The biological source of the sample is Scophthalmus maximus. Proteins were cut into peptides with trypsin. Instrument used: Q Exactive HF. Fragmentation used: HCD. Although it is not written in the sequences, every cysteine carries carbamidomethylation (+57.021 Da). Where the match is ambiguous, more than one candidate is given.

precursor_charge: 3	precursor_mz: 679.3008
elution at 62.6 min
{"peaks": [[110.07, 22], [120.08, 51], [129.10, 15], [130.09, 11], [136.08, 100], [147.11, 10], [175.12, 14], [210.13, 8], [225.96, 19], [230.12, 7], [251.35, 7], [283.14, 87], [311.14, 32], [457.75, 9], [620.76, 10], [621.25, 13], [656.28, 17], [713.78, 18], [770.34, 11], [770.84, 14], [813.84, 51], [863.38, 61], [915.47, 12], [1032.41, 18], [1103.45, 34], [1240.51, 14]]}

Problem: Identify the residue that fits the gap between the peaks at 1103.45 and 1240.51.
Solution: The gap comes to 137.06. The residue that fits is histidine (H), residue mass 137.06.

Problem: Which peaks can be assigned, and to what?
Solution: y1 175.12; y7 1032.41; y8 1103.45; y9 1240.51; y9++ 620.76; y10++ 656.28; y11++ 713.78; y12++ 770.34; y13++ 813.84; y14++ 863.38; b2 311.14; a2 283.14; immonium H 110.07; immonium F 120.08; immonium Y 136.08; y12++ isotope 770.84

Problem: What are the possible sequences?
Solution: YFVSIDAHAEECFYER 99%

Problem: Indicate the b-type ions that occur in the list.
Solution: b2.

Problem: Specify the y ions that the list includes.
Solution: y1, y7, y8, y9, y10, y11, y12, y13 and y14.

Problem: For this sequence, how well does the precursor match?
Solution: Theoretical m/z 679.3000; mass error +1.2 ppm.